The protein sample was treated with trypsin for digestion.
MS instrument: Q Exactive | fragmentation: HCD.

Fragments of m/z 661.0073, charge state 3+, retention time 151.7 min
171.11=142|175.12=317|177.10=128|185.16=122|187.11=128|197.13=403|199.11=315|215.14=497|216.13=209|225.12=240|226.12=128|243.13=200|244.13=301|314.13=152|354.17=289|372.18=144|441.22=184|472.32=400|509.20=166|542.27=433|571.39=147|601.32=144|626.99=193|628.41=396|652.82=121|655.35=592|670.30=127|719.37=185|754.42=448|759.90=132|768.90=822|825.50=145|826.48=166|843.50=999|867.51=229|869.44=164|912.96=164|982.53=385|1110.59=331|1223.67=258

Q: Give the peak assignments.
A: y1 = 175.12 | y3 = 441.22 | y4 = 542.27 | y5 = 655.35 | y6 = 754.42 | y7 = 867.51 | y8 = 982.53 | y9 = 1110.59 | y10 = 1223.67 | y13++ = 768.90 | y15++ = 869.44 | y16++ = 912.96 | b2 = 244.13 | y13-H2O++ = 759.90 | b2-H2O = 226.12 | a2 = 216.13 | internal LT-H2O = 197.13 | internal LT = 215.14 | internal EL-H2O = 225.12 | internal EL = 243.13 | internal PSE = 314.13 | internal PSELQD = 670.30

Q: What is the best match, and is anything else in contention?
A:
1. (+57.02)-VSSNPSELQDLVLTHER 0.85
2. something unlisted 0.15

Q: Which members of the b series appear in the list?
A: b2.